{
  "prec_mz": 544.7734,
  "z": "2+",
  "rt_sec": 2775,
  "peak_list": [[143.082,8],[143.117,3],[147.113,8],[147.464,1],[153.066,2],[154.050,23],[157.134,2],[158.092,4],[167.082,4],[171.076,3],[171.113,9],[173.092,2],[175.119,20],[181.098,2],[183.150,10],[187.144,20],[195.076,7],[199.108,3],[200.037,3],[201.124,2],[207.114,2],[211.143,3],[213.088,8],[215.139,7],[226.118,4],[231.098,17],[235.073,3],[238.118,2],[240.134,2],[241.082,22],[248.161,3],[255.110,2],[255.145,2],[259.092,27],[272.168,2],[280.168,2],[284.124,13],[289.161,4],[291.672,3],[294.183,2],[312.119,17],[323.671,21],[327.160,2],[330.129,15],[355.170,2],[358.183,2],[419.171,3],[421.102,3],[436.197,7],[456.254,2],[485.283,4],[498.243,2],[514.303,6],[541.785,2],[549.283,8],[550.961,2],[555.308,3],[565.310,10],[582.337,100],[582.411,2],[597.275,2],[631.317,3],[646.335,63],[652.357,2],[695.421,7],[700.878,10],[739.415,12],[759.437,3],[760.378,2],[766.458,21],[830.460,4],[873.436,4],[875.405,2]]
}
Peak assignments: 582.34 y5-CH4SO | 646.34 y5 | 259.09 b2 | 241.08 b2-H2O | 323.67 y5 2+ | 766.46 y7-CH4SO | 175.12 y1 | 312.12 b3-H2O | 231.10 a2 | 330.13 b3 | 549.28 y4 | 695.42 y6-CH4SO | 436.20 y3 | 158.09 y1-NH3 | 485.28 y4-CH4SO | 830.46 y7 | 289.16 y2 | 291.67 y5-CH4SO 2+ | 419.17 y3-NH3
Sequence: EEALPLM(ox)NR, probability 99%
Elemental formula: C45H77N13O16S | Calculated mass: 1087.5332 Da | Precursor error: -0.9 ppm | Intensity explained: 60% | Backbone bonds with an ion: 7 of 8 | From protein: Pantetheinase (VNN1, F6Z129) | Position in protein: 48-56 | Taxon: Equus caballus | Neutral mass: 1087.532 Da | Stretches of unproven order: none

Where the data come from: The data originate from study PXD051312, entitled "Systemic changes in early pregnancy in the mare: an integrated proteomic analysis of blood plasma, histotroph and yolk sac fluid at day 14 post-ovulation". The sample was taken from Equus caballus. Protein digestion was performed with trypsin. The fragmentation method was HCD.